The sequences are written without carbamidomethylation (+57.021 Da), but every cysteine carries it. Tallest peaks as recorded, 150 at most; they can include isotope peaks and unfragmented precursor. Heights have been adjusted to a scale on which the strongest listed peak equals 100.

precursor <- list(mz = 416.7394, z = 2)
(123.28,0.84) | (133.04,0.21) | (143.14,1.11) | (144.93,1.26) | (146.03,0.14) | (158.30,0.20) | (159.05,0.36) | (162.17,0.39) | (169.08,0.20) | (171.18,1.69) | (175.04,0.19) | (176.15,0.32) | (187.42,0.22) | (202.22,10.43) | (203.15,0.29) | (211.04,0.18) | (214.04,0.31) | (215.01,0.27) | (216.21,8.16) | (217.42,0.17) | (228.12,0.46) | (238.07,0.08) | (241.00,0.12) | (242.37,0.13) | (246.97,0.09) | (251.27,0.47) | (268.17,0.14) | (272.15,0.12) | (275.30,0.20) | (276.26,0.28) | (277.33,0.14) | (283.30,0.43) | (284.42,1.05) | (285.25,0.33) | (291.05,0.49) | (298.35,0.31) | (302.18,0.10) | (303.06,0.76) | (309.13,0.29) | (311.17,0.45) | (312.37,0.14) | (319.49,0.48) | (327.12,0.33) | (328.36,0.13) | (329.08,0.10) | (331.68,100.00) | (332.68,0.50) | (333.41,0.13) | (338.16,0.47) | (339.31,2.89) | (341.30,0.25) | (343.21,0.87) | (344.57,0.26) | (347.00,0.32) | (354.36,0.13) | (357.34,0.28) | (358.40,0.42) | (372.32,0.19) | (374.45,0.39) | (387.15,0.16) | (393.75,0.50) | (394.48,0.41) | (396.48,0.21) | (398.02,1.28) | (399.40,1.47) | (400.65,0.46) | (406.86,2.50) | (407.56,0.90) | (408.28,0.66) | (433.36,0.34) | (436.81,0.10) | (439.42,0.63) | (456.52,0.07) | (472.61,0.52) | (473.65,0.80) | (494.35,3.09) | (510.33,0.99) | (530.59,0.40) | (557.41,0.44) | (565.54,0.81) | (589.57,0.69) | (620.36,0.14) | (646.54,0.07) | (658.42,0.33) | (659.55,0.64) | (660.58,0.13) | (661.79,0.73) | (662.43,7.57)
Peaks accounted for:
494.35	y4
662.43	y6 +PA
331.68	y6²⁺
339.31	b4
Peptide: GLPAGVYR (confidence 0.90)
Modified residues: none | Molecular formula: C38H61N11O10 | Precursor error: +4.8 ppm | Matched intensity: 67% | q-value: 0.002 | Source protein: Uncharacterized protein (M408DRAFT_8060, A0A0C2WUJ0)

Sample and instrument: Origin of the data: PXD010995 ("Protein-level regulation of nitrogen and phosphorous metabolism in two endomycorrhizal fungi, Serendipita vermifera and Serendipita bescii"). Species sampled: Serendipita vermifera MAFF 305830. Sample conditions: method: 2D LC-MS/MS, LTQ Orbitrap. The enzyme used for digestion was trypsin. Low-resolution MS/MS; allow 0.5 m/z on fragment masses.